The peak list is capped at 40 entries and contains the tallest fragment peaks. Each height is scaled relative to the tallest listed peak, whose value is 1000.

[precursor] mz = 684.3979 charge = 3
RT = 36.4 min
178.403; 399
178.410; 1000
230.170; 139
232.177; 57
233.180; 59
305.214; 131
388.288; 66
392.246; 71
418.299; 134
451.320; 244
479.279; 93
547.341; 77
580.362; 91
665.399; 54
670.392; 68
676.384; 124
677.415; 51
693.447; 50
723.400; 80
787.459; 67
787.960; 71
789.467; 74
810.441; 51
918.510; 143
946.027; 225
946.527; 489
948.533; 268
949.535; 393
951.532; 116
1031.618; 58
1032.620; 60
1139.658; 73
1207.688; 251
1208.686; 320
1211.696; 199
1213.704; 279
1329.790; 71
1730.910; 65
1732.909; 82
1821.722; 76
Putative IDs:
#1 [TMTpro]-SSPFPTVPTRPEK[TMTpro] - 99%
Elemental formula: C81[13C]14H153N19[15N]4O26
Matched intensity: 14%
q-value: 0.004
Taxon: Homo sapiens
Measured neutral mass: 2050.172 Da
Stretches of unproven order: P3-F4, P5-V7, P8-R10
Matched peaks: intact tag = 305.214; b1 = 392.246; y1 = 451.320; b2 = 479.279; y2 = 580.362; y3 = 677.415; b4 = 723.400; y6 = 1031.618; y6 M+1 = 1032.620

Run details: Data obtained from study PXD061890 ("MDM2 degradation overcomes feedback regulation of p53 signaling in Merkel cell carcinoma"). The specimen is from Homo sapiens. Enzyme used for proteolysis: trypsin. The mass spectrometer used was Orbitrap Fusion Lumos, with HCD as the fragmentation method.